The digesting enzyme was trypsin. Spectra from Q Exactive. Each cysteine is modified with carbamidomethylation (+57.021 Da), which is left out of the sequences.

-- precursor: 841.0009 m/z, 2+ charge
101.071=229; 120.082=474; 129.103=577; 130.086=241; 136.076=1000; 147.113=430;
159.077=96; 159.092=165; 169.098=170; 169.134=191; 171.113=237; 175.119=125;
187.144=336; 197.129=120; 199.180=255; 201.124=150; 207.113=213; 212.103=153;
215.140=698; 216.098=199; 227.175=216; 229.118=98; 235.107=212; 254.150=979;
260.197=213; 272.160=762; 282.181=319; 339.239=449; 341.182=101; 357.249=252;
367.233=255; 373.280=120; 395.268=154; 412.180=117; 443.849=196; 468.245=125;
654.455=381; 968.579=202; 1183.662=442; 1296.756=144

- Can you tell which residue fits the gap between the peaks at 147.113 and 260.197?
  The distance between the peaks is 113.084, which fits the residue mass of leucine or isoleucine (L/I), 113.084.

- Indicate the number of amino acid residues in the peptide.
  The peptide is 16 residues long.

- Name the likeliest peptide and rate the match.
  IGTILSQAENPALILK
Match confidence: 99%

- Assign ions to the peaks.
  m/z 147.113: y1
m/z 260.197: y2
m/z 373.280: y3
m/z 654.455: y6
m/z 968.579: y9
m/z 1183.662: y11
m/z 1296.756: y12
m/z 171.113: b2
m/z 272.160: b3
m/z 129.103: y1-H2O
m/z 130.086: y1-NH3
m/z 254.150: b3-H2O
m/z 367.233: b4-H2O
m/z 282.181: internal-PAL
m/z 395.268: internal-PALI
m/z 412.180: internal-AENP
m/z 101.071: imm(Q)

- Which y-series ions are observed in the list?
  y1, y2, y3, y6, y9, y11 and y12.

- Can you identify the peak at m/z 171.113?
  m/z 171.113: b2, the first 2 residues (IG), charge 1+.

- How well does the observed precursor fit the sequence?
  m/z (calc) = 840.9984; error = +3.0 ppm.

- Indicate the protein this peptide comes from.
  Major facilitator superfamily (MFS) profile domain-containing protein (HMPREF9195_00827, A0AA87NR37, Treponema medium), residues 581 to 596.